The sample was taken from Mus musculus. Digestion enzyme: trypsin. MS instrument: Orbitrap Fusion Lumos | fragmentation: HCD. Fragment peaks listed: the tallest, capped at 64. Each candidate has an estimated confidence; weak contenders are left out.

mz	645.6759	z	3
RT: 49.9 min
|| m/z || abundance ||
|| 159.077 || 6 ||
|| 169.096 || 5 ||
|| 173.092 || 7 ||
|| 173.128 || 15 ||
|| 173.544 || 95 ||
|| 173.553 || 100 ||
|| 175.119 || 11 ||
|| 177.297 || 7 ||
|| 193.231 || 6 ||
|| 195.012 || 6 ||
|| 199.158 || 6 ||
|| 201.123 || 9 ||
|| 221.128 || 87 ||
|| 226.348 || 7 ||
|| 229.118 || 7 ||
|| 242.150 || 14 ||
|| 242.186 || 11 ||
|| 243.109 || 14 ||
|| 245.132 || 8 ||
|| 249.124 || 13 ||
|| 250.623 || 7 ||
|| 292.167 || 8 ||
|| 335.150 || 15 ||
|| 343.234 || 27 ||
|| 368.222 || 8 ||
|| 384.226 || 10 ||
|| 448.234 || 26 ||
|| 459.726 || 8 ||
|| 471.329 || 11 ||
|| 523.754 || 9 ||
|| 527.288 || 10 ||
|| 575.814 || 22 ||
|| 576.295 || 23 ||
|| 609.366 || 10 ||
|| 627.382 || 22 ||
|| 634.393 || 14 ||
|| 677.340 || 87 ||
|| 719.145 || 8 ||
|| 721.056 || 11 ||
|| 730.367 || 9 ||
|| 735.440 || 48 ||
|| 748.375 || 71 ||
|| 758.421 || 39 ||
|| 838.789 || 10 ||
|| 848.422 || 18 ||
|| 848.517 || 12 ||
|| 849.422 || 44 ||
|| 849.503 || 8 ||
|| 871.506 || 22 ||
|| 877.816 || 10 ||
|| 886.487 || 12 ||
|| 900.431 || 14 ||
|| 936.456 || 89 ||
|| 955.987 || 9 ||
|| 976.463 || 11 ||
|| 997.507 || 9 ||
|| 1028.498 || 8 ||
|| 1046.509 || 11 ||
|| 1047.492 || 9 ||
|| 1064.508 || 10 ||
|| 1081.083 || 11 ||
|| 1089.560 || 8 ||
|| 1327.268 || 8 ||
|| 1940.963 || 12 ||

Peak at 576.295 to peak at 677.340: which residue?
Here the gap is 101.045, a match for threonine (T) with its residue mass of 101.048.

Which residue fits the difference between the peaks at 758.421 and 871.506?
The peaks are 113.085 apart, matching leucine or isoleucine (L/I) with residue mass 113.084.

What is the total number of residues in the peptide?
It contains 17 residues.

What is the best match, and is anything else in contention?
IKNLSAMLQSTATQLC(+57.02)R
Chance of being right: 99%

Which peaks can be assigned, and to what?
{"936.46": "y(8)+", "677.34": "y(5)+", "748.38": "y(6)+", "849.42": "y(7)+", "758.42": "b(7)+", "448.23": "y(3)+", "576.30": "y(4)+", "627.38": "b(6)+", "871.51": "b(8)+", "335.15": "y(2)+", "173.13": "internal-LS-CO", "242.15": "internal-LQ", "242.19": "b(2)+", "1046.51": "y(9)-H2O+", "175.12": "y(1)+", "609.37": "b(6)-H2O+", "1064.51": "y(9)+", "523.75": "y(9)-H2O++", "201.12": "internal-LS", "1047.49": "y(9)-NH3+", "730.37": "y(6)-H2O+", "459.73": "y(8)-H2O++", "245.13": "internal-ML", "173.09": "internal-TA", "159.08": "internal-SA"}

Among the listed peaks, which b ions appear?
b2, b6, b7 and b8.

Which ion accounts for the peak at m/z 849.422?
The peak at m/z 849.422 comes from y(7)+, that is, the last 7 residues (TATQLCR), charge 1+.

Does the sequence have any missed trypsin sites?
Missed cleavages: 1; C-terminal to K2.

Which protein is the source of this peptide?
C-type lectin domain family 12 member A (Clec12a, Q504P2), residues 103 to 119.